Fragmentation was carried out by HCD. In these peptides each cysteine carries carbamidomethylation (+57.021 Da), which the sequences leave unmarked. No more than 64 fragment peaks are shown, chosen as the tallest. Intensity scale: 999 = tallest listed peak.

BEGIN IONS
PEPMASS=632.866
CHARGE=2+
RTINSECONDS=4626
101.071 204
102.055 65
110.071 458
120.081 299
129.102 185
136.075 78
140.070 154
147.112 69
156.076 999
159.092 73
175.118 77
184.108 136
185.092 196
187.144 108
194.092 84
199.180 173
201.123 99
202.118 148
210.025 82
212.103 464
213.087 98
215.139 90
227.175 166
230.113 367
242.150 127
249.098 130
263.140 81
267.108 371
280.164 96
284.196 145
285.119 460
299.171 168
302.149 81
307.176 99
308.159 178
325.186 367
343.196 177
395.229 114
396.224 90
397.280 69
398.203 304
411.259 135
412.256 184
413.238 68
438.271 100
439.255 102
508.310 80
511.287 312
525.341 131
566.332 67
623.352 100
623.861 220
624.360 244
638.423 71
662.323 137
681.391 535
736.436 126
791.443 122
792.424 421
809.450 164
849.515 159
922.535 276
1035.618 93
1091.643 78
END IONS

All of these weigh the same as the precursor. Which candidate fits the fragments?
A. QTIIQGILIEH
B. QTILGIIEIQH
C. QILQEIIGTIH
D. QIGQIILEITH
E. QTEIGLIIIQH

QTIIQGILIEH, labeled A. The b and y ions that match come to 10 for A, 6 for B, 2 for C, 3 for D and 3 for E.

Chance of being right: 99%
Fragment annotation:
a(1) 101.071
E immonium 102.055
H immonium 110.071
y(1) 156.076
int. TI-CO 187.144
int. II-CO 199.180
a(2) 202.118
b(2)-H2O 212.103
b(2)-NH3 213.087
int. TI 215.139
int. II 227.175
b(2) 230.113
int. IQ 242.150
y(2)-H2O 267.108
int. GIL 284.196
y(2) 285.119
int. IQG 299.171
b(3)-H2O 325.186
b(3) 343.196
y(7)-H2O++ 396.224
int. GILI 397.280
y(3) 398.203
int. IIQG 412.256
b(4)-H2O 438.271
b(4)-NH3 439.255
y(4) 511.287
b(5)-H2O 566.332
b(6)-H2O 623.352
precursor-H2O++ 623.861
precursor-H2O++ M+1 624.360
y(6) 681.391
b(7)-H2O 736.436
y(7)-H2O 791.443
y(7)-NH3 792.424
y(7) 809.450
b(8)-H2O 849.515
y(8) 922.535
y(9) 1035.618
b(10)-H2O 1091.643